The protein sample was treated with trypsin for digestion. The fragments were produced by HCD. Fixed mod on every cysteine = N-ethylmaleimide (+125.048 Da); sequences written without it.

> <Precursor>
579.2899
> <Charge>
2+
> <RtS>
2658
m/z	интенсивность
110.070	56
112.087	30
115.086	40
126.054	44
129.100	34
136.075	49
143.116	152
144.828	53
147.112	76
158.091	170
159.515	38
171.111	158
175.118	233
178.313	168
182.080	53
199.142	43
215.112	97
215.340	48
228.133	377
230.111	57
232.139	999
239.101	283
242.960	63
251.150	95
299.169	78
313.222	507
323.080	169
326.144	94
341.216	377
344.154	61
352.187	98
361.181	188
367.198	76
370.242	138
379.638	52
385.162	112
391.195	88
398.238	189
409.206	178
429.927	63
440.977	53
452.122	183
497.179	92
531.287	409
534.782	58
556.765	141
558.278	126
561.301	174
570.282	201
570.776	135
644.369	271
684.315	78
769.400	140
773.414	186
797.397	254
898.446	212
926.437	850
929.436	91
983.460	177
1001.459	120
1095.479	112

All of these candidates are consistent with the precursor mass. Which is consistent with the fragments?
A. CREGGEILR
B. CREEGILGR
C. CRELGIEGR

CRELGIEGR, option C. The number of matched b and y ions is 5 for A, 7 for B and 11 for C.

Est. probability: 99%
Fragment matches: 175.12 [y1 +R]; 232.14 [y2 +G]; 361.18 [y3 +E]; 531.29 [y5 +GI]; 644.37 [y6 +L]; 773.41 [y7 +E]; 385.16 [b2 +CR]; 684.32 [b5 +ELG]; 797.40 [b6 +I]; 926.44 [b7 +E]; 983.46 [b8 +G]; 158.09 [y1-NH3]; 215.11 [y2-NH3]; 344.15 [y3-NH3]; 497.18 [b3-NH3]; 769.40 [a6]; 898.45 [a7]; 570.28 [p-H2O²⁺]; 570.78 [p-NH3²⁺]; 143.12 [int LG-CO]; 171.11 [int LG]; 112.09 [imm(R-NH3)]